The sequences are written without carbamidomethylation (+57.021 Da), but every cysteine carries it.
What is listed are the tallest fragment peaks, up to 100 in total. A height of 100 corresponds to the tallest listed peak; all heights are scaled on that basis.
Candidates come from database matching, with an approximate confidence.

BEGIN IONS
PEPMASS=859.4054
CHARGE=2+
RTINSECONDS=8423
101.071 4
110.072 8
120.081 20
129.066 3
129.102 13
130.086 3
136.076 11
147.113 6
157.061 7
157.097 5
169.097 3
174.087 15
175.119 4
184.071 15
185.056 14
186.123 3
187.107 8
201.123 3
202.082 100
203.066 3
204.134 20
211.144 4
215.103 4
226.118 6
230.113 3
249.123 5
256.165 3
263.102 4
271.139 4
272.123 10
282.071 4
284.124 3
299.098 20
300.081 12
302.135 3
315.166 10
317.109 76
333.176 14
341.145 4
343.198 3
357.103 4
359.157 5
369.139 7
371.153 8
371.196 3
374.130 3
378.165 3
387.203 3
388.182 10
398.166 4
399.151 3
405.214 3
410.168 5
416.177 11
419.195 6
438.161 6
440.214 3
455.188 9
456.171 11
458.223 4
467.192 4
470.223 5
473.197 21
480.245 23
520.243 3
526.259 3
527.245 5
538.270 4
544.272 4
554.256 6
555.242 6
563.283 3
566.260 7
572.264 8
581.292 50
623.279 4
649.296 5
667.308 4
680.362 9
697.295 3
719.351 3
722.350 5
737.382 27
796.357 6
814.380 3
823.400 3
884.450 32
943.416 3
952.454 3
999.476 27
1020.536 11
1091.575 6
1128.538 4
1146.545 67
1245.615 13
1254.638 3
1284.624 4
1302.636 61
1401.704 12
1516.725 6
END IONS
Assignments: 120.081 (F immonium), 129.102 (y1-H2O), 130.086 (y1-NH3), 147.113 (y1), 157.097 (internal VG), 174.087 (a2), 184.071 (b2-H2O), 185.056 (b2-NH3), 186.123 (y2-H2O), 187.107 (y2-NH3), 201.123 (internal VT), 202.082 (b2), 203.066 (internal SD), 204.134 (y2), 215.103 (internal DV), 249.123 (internal TF), 256.165 (internal VGV), 263.102 (internal FD), 272.123 (internal DVG), 284.124 (internal SDV-H2O), 299.098 (b3-H2O), 300.081 (b3-NH3), 302.135 (internal SDV), 315.166 (y3-H2O), 317.109 (b3), 333.176 (y3), 359.157 (internal SDVG), 378.165 (internal TFE), 388.182 (a4), 398.166 (b4-H2O), 399.151 (b4-NH3), 405.214 (internal FGVT), 410.168 (internal FDF), 416.177 (b4), 419.195 (internal GVFD), 455.188 (b5-H2O), 456.171 (b5-NH3), 467.192 (internal FDFG), 473.197 (b5), 480.245 (y4), 544.272 (a6), 554.256 (b6-H2O), 555.242 (b6-NH3), 563.283 (y5-H2O), 572.264 (b6), 581.292 (y5), 680.362 (y6), 737.382 (y7), 884.450 (y8), 999.476 (y9), 1128.538 (y10-H2O), 1146.545 (y10), 1245.615 (y11), 1284.624 (y12-H2O), 1302.636 (y12), 1401.704 (y13), 1516.725 (y14)
Likeliest peptide: NSDVGVFDFGVTFEGK
Probability: 0.99
Modified residues: none | Theoretical neutral mass: 1716.7995 Da | Precursor mass error: -1.9 ppm | Precursor neutral mass: 1716.796 Da

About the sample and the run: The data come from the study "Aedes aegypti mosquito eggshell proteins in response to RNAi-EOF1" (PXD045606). Taxonomy: Aedes aegypti aegypti. Eggshells enriched by Dounce homogenization and filtration, extracted in 6 M guanidine HCl, ethanol precipitated, run 1 cm into SDS-PAGE gel, in-gel trypsin/LysC digestion, Q Exactive Plus nanoESI LC-MS/MS. Experimental condition: material: eggshell from mature ovarian follicles; extract: 6 M guanidine hydrochloride extraction, gel band; time: 4 days after blood meal. enzyme=trypsin. Data acquired on Q Exactive Plus.